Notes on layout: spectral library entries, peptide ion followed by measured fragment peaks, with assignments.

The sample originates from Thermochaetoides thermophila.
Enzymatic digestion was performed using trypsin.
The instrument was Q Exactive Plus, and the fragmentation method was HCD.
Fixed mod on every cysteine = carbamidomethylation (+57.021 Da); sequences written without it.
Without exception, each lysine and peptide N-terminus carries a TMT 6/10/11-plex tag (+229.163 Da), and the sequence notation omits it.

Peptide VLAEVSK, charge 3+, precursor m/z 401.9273
157.133 (rel. int. 2) 173.149 (rel. int. 3) 173.464 (rel. int. 4) 173.473 (rel. int. 1) 176.159 (rel. int. 1) 183.112 (rel. int. 4)
193.633 (rel. int. 2) 201.087 (rel. int. 2)[int(AE)] 201.123 (rel. int. 1) 225.042 (rel. int. 1) 230.170 (rel. int. 33)[cleaved tag] 232.157 (rel. int. 2)[y_2++]
239.094 (rel. int. 1) 248.180 (rel. int. 2) 289.206 (rel. int. 1) 301.243 (rel. int. 9)[a_1] 313.243 (rel. int. 2) 315.259 (rel. int. 6)
317.201 (rel. int. 9) 328.234 (rel. int. 1) 328.254 (rel. int. 1) 329.238 (rel. int. 29)[b_1] 331.254 (rel. int. 1) 342.251 (rel. int. 1)
343.253 (rel. int. 26) 375.271 (rel. int. 2) 376.275 (rel. int. 57)[y_1] 414.291 (rel. int. 2) 414.327 (rel. int. 4)[a_2] 415.249 (rel. int. 4)
440.307 (rel. int. 1) 441.318 (rel. int. 1) 442.321 (rel. int. 43)[b_2] 445.296 (rel. int. 2)[y_2-H2O] 447.312 (rel. int. 41) 457.296 (rel. int. 3)
462.304 (rel. int. 4) 463.306 (rel. int. 100)[y_2] 473.291 (rel. int. 2) 485.364 (rel. int. 5)[a_3] 487.306 (rel. int. 3) 500.337 (rel. int. 2)
504.333 (rel. int. 3) 512.353 (rel. int. 2) 513.359 (rel. int. 58)[b_3] 528.335 (rel. int. 2) 529.281 (rel. int. 62) 544.364 (rel. int. 2)[y_3-H2O]
559.380 (rel. int. 2) 560.395 (rel. int. 5) 562.338 (rel. int. 1) 562.376 (rel. int. 15)[y_3] 584.322 (rel. int. 3) 587.374 (rel. int. 3)
601.350 (rel. int. 2) 614.410 (rel. int. 15)[a_4] 616.351 (rel. int. 2) 618.376 (rel. int. 1) 641.401 (rel. int. 3) 642.406 (rel. int. 60)[b_4]
643.360 (rel. int. 2) 673.408 (rel. int. 3)[y_4-H2O] 691.417 (rel. int. 2)[y_4] 741.468 (rel. int. 2)[b_5]
Probability: 0.98

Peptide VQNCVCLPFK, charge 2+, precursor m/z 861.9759
110.071 (rel. int. 3) 120.080 (rel. int. 2)[imm F] 133.043 (rel. int. 2)[imm C(cam)] 173.149 (rel. int. 4) 173.470 (rel. int. 9) 176.159 (rel. int. 3)
186.152 (rel. int. 2) 188.159 (rel. int. 3) 229.165 (rel. int. 3) 230.170 (rel. int. 58)[cleaved tag] 248.180 (rel. int. 7) 301.243 (rel. int. 22)[a_1]
329.238 (rel. int. 29)[b_1] 376.275 (rel. int. 33)[y_1] 386.113 (rel. int. 2) 429.302 (rel. int. 3)[a_2] 433.296 (rel. int. 3) 457.296 (rel. int. 19)[b_2]
463.269 (rel. int. 2) 523.343 (rel. int. 5)[y_2] 543.344 (rel. int. 3)[a_3] 571.338 (rel. int. 12)[b_3] 619.395 (rel. int. 4) 620.395 (rel. int. 100)[y_3]
640.360 (rel. int. 2) 649.349 (rel. int. 2) 703.374 (rel. int. 12)[a_4] 731.370 (rel. int. 21)[b_4] 732.363 (rel. int. 4) 733.479 (rel. int. 19)[y_4]
785.414 (rel. int. 2) 802.439 (rel. int. 8)[a_5] 816.469 (rel. int. 3) 830.436 (rel. int. 20)[b_5] 839.524 (rel. int. 5) 840.020 (rel. int. 17)
852.509 (rel. int. 3) 853.005 (rel. int. 8) 853.459 (rel. int. 25)[prec-NH3++] 893.510 (rel. int. 26)[y_5] 899.457 (rel. int. 6) 922.535 (rel. int. 2)
962.473 (rel. int. 10)[a_6] 973.443 (rel. int. 3)[b_6-NH3] 989.464 (rel. int. 2) 990.468 (rel. int. 51)[b_6] 992.586 (rel. int. 9)[y_6] 1012.540 (rel. int. 7)
1075.556 (rel. int. 11)[a_7] 1086.520 (rel. int. 3)[b_7-NH3] 1093.642 (rel. int. 2) 1103.552 (rel. int. 45)[b_7] 1152.607 (rel. int. 9)[y_7] 1266.650 (rel. int. 9)[y_8]
1319.675 (rel. int. 3)[a_9] 1347.673 (rel. int. 6)[b_9] 1365.686 (rel. int. 2) 1377.684 (rel. int. 5)[y_9-NH3] 1394.709 (rel. int. 12)[y_9] 1493.777 (rel. int. 5)
1548.784 (rel. int. 3) 1564.803 (rel. int. 5) 1565.809 (rel. int. 14) 1568.823 (rel. int. 13)
Probability: 0.99

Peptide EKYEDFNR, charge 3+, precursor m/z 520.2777
110.071 (rel. int. 14) 112.087 (rel. int. 6)[imm R-NH3] 120.080 (rel. int. 11)[imm F] 156.076 (rel. int. 6) 158.092 (rel. int. 7)[y_1-NH3] 173.467 (rel. int. 11)
175.119 (rel. int. 28)[y_1] 177.102 (rel. int. 22) 183.149 (rel. int. 9) 197.071 (rel. int. 6) 230.170 (rel. int. 29)[cleaved tag] 237.167 (rel. int. 5)
248.180 (rel. int. 42) 258.144 (rel. int. 5) 266.128 (rel. int. 7) 299.061 (rel. int. 9) 300.062 (rel. int. 11) 316.683 (rel. int. 6)
339.194 (rel. int. 35) 358.738 (rel. int. 6)[b_2++] 371.215 (rel. int. 8) 376.274 (rel. int. 17) 436.229 (rel. int. 46)[y_3] 440.271 (rel. int. 6)[b_3++]
473.327 (rel. int. 25) 504.790 (rel. int. 9)[b_4++] 510.785 (rel. int. 9) 514.275 (rel. int. 7)[prec-H2O+++] 514.604 (rel. int. 22)[prec-NH3+++] 526.312 (rel. int. 6)
531.287 (rel. int. 26) 551.257 (rel. int. 7)[y_4] 561.803 (rel. int. 10) 562.304 (rel. int. 99)[b_5++] 572.324 (rel. int. 10) 600.812 (rel. int. 8)[y_7++]
616.338 (rel. int. 8) 627.372 (rel. int. 5) 635.838 (rel. int. 15)[b_6++] 641.382 (rel. int. 5) 644.370 (rel. int. 15) 658.894 (rel. int. 9)
659.371 (rel. int. 9) 665.333 (rel. int. 12) 677.382 (rel. int. 9) 678.862 (rel. int. 6) 692.857 (rel. int. 22)[b_7++] 693.355 (rel. int. 24)[b_7++ M+1]
700.853 (rel. int. 16) 701.353 (rel. int. 71) 701.855 (rel. int. 95) 702.357 (rel. int. 100) 716.353 (rel. int. 6) 723.412 (rel. int. 7)
729.425 (rel. int. 14) 741.424 (rel. int. 48) 748.418 (rel. int. 10) 812.464 (rel. int. 8) 819.454 (rel. int. 14) 843.359 (rel. int. 7)[y_6]
966.474 (rel. int. 8) 969.489 (rel. int. 7) 1244.579 (rel. int. 6) 1248.594 (rel. int. 8)
Probability: 0.99

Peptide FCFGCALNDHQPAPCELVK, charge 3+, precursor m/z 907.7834
110.071 (rel. int. 43)[imm H] 138.055 (rel. int. 6) 173.463 (rel. int. 13) 173.473 (rel. int. 7) 175.118 (rel. int. 6) 204.086 (rel. int. 9)
225.098 (rel. int. 5) 230.170 (rel. int. 30)[cleaved tag] 248.180 (rel. int. 17) 258.090 (rel. int. 6)[int(PC)] 266.124 (rel. int. 10)[int(HQ)] 274.186 (rel. int. 8)
376.275 (rel. int. 47)[y_1] 377.237 (rel. int. 7)[b_1] 387.132 (rel. int. 7)[int(PCE)] 433.296 (rel. int. 5) 460.223 (rel. int. 10) 475.343 (rel. int. 21)[y_2]
487.780 (rel. int. 17)[y_6++] 500.217 (rel. int. 6)[int(PCEL)] 523.341 (rel. int. 6) 537.268 (rel. int. 7)[b_2] 546.377 (rel. int. 5) 576.391 (rel. int. 8)
588.427 (rel. int. 18)[y_3] 626.848 (rel. int. 9)[y_9-H2O++] 638.865 (rel. int. 5) 643.433 (rel. int. 9) 684.337 (rel. int. 5)[b_3] 685.406 (rel. int. 6)
703.814 (rel. int. 9) 712.324 (rel. int. 26) 717.469 (rel. int. 14)[y_4] 719.467 (rel. int. 7) 725.830 (rel. int. 6) 726.324 (rel. int. 35)[b_10++]
734.836 (rel. int. 57) 741.360 (rel. int. 6)[b_4] 744.481 (rel. int. 11) 745.481 (rel. int. 12) 776.351 (rel. int. 17) 781.346 (rel. int. 8)[b_11-H2O++]
781.843 (rel. int. 10)[b_11-NH3++] 790.351 (rel. int. 56)[b_11++] 798.493 (rel. int. 6) 809.374 (rel. int. 8) 809.624 (rel. int. 6) 874.395 (rel. int. 12)[b_13++]
877.507 (rel. int. 7)[y_5] 901.388 (rel. int. 15)[b_5] 902.107 (rel. int. 14)[prec-NH3+++] 902.773 (rel. int. 13) 972.426 (rel. int. 27)[b_6] 974.552 (rel. int. 90)[y_6]
1045.591 (rel. int. 12)[y_7] 1074.546 (rel. int. 6) 1076.058 (rel. int. 5) 1085.508 (rel. int. 18)[b_7] 1125.592 (rel. int. 8) 1142.642 (rel. int. 100)[y_8]
1199.552 (rel. int. 14)[b_8] 1253.680 (rel. int. 7)[y_9-NH3] 1314.579 (rel. int. 54)[b_9] 1451.634 (rel. int. 8)[b_10]
Probability: 0.99

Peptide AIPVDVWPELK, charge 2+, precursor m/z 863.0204
110.071 (rel. int. 8) 120.080 (rel. int. 7) 136.075 (rel. int. 7) 159.091 (rel. int. 5)[imm W] 173.149 (rel. int. 4) 173.471 (rel. int. 5)
227.102 (rel. int. 3)[int(PE)] 230.170 (rel. int. 38)[cleaved tag] 248.180 (rel. int. 6) 273.212 (rel. int. 11)[a_1] 301.206 (rel. int. 71)[b_1] 312.154 (rel. int. 9)[int(PVD)]
376.275 (rel. int. 28)[y_1] 383.228 (rel. int. 3) 386.295 (rel. int. 28)[a_2] 411.223 (rel. int. 9)[int(PVDV)] 414.290 (rel. int. 87)[b_2] 477.323 (rel. int. 3)
489.358 (rel. int. 18)[y_2] 511.342 (rel. int. 3)[b_3] 513.334 (rel. int. 2) 531.260 (rel. int. 2) 539.339 (rel. int. 3) 561.336 (rel. int. 3)
569.309 (rel. int. 3) 582.418 (rel. int. 3)[a_4] 597.302 (rel. int. 6)[int(PVDVW)] 610.411 (rel. int. 6)[b_4] 616.319 (rel. int. 4) 616.821 (rel. int. 6)
619.339 (rel. int. 3) 646.000 (rel. int. 4) 660.301 (rel. int. 4) 662.859 (rel. int. 4) 673.360 (rel. int. 3) 682.388 (rel. int. 3)
714.454 (rel. int. 2) 715.454 (rel. int. 100)[y_4] 725.438 (rel. int. 36)[b_5] 735.893 (rel. int. 4) 736.389 (rel. int. 5) 773.390 (rel. int. 3)
816.427 (rel. int. 3) 824.507 (rel. int. 19)[b_6] 854.015 (rel. int. 3)[prec-H2O++] 888.413 (rel. int. 8) 899.965 (rel. int. 8) 901.533 (rel. int. 29)[y_5]
920.988 (rel. int. 2) 936.482 (rel. int. 3) 971.446 (rel. int. 3) 982.592 (rel. int. 5)[y_6-H2O] 989.459 (rel. int. 4) 1000.609 (rel. int. 17)[y_6]
1001.005 (rel. int. 3) 1010.586 (rel. int. 14)[b_7] 1115.629 (rel. int. 8)[y_7] 1214.693 (rel. int. 3)[y_8] 1236.679 (rel. int. 2)[b_9] 1311.748 (rel. int. 49)[y_9]
1424.832 (rel. int. 3)[y_10] 1425.831 (rel. int. 3)[y_10 M+1] 1569.917 (rel. int. 4) 1570.915 (rel. int. 10)
Probability: 0.99

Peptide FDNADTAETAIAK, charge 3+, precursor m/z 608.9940
145.097 (rel. int. 3)[int(TA-CO)] 157.133 (rel. int. 4) 173.092 (rel. int. 7)[int(TA)] 173.468 (rel. int. 2) 195.076 (rel. int. 5) 199.071 (rel. int. 4)
201.087 (rel. int. 6)[int(AE)] 213.087 (rel. int. 9) 230.170 (rel. int. 12)[cleaved tag] 238.118 (rel. int. 2) 266.113 (rel. int. 2) 270.107 (rel. int. 2)
284.123 (rel. int. 13)[int(TAE-H2O)] 302.134 (rel. int. 4)[int(TAE)] 339.176 (rel. int. 4) 343.253 (rel. int. 3) 376.275 (rel. int. 42)[y_1] 396.689 (rel. int. 4)
424.210 (rel. int. 2) 429.202 (rel. int. 3) 429.694 (rel. int. 5) 433.215 (rel. int. 2) 438.208 (rel. int. 16) 442.321 (rel. int. 2)
446.309 (rel. int. 4) 447.214 (rel. int. 15) 447.312 (rel. int. 100)[y_2] 459.729 (rel. int. 5) 473.726 (rel. int. 19) 482.731 (rel. int. 4)
492.264 (rel. int. 7)[b_2] 538.247 (rel. int. 3) 559.393 (rel. int. 2) 560.396 (rel. int. 65)[y_3] 579.766 (rel. int. 5) 588.772 (rel. int. 5)
597.777 (rel. int. 3) 606.308 (rel. int. 16)[b_3] 631.433 (rel. int. 25)[y_4] 649.348 (rel. int. 2)[a_4] 677.344 (rel. int. 18)[b_4] 732.481 (rel. int. 16)[y_5]
775.486 (rel. int. 2) 792.372 (rel. int. 44)[b_5] 834.940 (rel. int. 2) 835.440 (rel. int. 3) 843.511 (rel. int. 3)[y_6-H2O] 849.389 (rel. int. 4)
861.524 (rel. int. 5)[y_6] 865.425 (rel. int. 2)[a_6] 874.554 (rel. int. 2) 875.409 (rel. int. 19)[b_6-H2O] 893.419 (rel. int. 33)[b_6] 936.462 (rel. int. 3)[a_7]
946.446 (rel. int. 5)[b_7-H2O] 964.456 (rel. int. 25)[b_7] 1059.673 (rel. int. 2) 1061.686 (rel. int. 2) 1062.685 (rel. int. 4) 1093.499 (rel. int. 12)[b_8]
1176.536 (rel. int. 5)[b_9-H2O] 1194.548 (rel. int. 3)[b_9] 1247.575 (rel. int. 2)[b_10-H2O] 1265.584 (rel. int. 3)[b_10]
Probability: 0.99